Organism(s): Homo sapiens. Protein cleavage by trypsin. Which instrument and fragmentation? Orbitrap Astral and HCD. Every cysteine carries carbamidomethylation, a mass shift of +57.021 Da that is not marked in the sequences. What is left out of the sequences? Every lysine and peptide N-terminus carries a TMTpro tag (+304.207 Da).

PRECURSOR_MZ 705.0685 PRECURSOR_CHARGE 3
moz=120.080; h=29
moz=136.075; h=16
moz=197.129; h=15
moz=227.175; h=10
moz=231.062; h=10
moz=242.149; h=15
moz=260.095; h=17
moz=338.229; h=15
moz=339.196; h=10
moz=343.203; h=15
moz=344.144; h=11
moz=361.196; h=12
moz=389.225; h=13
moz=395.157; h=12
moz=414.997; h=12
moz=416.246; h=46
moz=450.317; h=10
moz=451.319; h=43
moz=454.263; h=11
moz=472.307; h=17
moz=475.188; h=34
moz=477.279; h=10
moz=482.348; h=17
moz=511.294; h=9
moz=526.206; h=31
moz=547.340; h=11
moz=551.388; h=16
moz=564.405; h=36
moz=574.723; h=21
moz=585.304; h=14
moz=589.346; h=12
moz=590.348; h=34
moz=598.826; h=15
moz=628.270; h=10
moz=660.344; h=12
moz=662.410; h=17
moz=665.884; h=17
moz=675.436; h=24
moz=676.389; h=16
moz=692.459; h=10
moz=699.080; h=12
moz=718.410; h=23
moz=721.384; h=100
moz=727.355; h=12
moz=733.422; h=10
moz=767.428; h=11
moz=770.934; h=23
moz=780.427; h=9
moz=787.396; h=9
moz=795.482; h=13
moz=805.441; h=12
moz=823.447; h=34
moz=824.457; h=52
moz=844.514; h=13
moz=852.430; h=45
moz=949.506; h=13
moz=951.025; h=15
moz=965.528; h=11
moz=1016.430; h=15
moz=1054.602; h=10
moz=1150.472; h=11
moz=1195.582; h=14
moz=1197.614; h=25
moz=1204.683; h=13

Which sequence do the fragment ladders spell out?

Charge 3+ and m/z 705.0685 put the neutral mass of the precursor at 2112.184 Da.

For the y series, read from the C-terminus and start from water plus a proton (19.018):
y1 451.319: +432.301 = K(+304.21)
y2 564.405: +113.086 = L/I
y3 692.459: +128.054 = Q
From the final y ion to the whole peptide (MH+): 1420.73 = an open gap

Starting from a proton (1.007), the b series reads from the N-terminus:
b 590.348: +589.341 = a gap consistent with E + R, or V + W, after taking off the terminal +304.21
b 721.384: +131.036 = M
b 852.430: +131.046 = M
b 965.528: +113.098 = L/I
b 1195.582: +230.054 = tentatively D + D

Between the cleavages of b 1195.582 and y 692.459, by the precursor mass: 226.16 = tentatively L/I + L/I

The steps fix (589.341 Da)MML(230.054 Da)(226.16 Da)QLK, where a mass stands for residues that they leave open. Leu and Ile weigh the same, so both are written L.

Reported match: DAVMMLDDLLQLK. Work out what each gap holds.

Gap 589.341 -> (tmtpro)-DAV (589.340)
Gap 230.054 -> DD (230.054)
Gap 226.16 -> LL (226.168)
The peptide's calculated mass is 2112.182 Da.

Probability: 99%
Peak assignments: [(344.144, "LDD internal"), (451.319, "y1"), (475.188, "MLDD internal"), (564.405, "y2"), (590.348, "b3"), (675.436, "y3-NH3"), (692.459, "y3"), (721.384, "b4"), (852.430, "b5"), (965.528, "b6"), (1195.582, "b8")]